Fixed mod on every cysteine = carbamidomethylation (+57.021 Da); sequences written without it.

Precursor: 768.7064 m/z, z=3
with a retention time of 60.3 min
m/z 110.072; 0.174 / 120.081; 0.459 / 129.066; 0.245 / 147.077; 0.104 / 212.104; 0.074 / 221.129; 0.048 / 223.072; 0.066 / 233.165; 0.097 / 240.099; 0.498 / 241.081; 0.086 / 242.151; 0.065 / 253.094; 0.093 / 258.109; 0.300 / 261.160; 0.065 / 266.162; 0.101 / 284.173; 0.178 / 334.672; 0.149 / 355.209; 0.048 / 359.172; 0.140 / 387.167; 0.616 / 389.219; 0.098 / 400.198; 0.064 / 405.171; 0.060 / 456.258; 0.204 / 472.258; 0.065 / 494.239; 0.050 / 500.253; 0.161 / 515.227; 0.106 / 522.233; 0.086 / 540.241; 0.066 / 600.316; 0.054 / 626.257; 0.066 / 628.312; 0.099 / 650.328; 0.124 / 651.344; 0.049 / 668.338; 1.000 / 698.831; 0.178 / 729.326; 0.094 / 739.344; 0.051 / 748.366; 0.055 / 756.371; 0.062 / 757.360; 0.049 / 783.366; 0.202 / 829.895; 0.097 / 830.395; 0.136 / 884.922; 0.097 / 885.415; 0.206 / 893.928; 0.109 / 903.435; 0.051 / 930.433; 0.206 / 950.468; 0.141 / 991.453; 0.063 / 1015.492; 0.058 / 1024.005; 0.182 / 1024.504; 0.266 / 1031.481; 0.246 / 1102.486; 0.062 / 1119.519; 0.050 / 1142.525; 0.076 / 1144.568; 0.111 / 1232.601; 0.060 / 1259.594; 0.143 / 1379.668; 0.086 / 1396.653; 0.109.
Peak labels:
- 284.173: y2 +HK
- 355.209: y3 +A
- 456.258: y4 +T
- 668.338: y6 +PD
- 334.672: y6++
- 783.366: y7 +D
- 930.433: y8 +F
- 1031.481: y9 +T
- 1144.568: y10 +I
- 1259.594: y11 +D
- 1396.653: y12 +H
- 698.831: y12++
- 748.366: y13++ +V
- 829.895: y14++ +Y
- 893.928: y15++ +Q
- 950.468: y16++ +L
- 1024.005: y17++ +F
- 258.109: b2 +EQ
- 266.162: y2-H2O
- 650.328: y6-H2O
- 884.922: y15-H2O++
- 885.415: y15-NH3++
- 1015.492: y17-NH3++
- 240.099: b2-H2O
- 241.081: b2-NH3
- 387.167: b3-H2O
- 500.253: b4-H2O
- 628.312: b5-H2O
- 1142.525: b9-H2O
- 233.165: internal FL-CO
- 242.151: internal LQ
- 253.094: internal HD
- 261.160: internal FL
- 389.219: internal QFL
- 400.198: internal YVH
- 515.227: internal YVHD
- 522.233: internal PDTAH
- 110.072: imm. H
- 120.081: imm. F
- 830.395: y14++ isotope
- 1024.504: y17++ isotope
Call: EQFLQYVHDITFDPDTAHK
Reliability: almost certain
Modifications: none | Formula: C105H150N26O33 | Theoretical neutral mass: 2303.0859 Da | Explained intensity: 81% | Protein match: Tripartite motif-containing protein 16-like protein (TRIM16L, Q309B1) | Taxon: Homo sapiens

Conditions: Sample: Homo sapiens. The digestion used trypsin. Dissociation method: HCD.